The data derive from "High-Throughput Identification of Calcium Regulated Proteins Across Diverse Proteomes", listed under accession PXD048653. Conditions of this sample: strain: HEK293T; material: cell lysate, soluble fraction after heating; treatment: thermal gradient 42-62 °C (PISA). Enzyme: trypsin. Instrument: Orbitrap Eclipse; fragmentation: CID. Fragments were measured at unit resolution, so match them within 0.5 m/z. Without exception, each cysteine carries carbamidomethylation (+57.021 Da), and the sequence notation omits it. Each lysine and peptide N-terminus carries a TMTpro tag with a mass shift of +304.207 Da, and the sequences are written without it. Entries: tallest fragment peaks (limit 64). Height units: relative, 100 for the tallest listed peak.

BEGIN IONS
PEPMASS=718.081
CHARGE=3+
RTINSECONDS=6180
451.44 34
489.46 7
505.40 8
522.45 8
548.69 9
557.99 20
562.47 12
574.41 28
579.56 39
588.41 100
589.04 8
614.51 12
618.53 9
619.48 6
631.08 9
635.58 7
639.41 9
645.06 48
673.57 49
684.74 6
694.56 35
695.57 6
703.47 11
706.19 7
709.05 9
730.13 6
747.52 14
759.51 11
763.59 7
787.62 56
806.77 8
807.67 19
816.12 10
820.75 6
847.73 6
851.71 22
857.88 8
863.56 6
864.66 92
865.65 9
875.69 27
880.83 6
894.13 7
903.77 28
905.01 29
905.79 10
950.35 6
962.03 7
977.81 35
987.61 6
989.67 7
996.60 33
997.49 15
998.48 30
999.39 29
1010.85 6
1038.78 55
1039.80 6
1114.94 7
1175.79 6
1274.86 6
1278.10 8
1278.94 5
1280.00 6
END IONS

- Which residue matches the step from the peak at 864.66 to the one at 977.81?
  Observed 113.15, residue mass 113.08, matched to leucine or isoleucine (L/I).

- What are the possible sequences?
  SLLEQYHLGLDQK
Estimated probability: 99%
Next best: none

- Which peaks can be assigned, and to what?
  451.44 y1 +K
579.56 y2 +Q
694.56 y3 +D
807.67 y4 +L
864.66 y5 +G
977.81 y6 +L
489.46 y6++
1114.94 y7 +H
557.99 y7++
639.41 y8++ +Y
703.47 y9++ +Q
505.40 b2 +SL
618.53 b3 +L
747.52 b4 +E
875.69 b5 +Q
1038.78 b6 +Y
1175.79 b7 +H
588.41 b7++
645.06 b8++ +L
673.57 b9++ +G
730.13 b10++ +L
787.62 b11++ +D
851.71 b12++ +Q
562.47 y2-NH3
695.57 y3 isotope
865.65 y5 isotope
1039.80 b6 isotope

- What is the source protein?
  Beta-glucuronidase (GUSB, P08236), residues 564 to 576.

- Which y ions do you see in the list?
  y1, y2, y3, y4, y5, y6, y7, y8 and y9.

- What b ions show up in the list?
  b2, b3, b4, b5, b6, b7, b8, b9, b10, b11 and b12.

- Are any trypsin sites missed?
  None.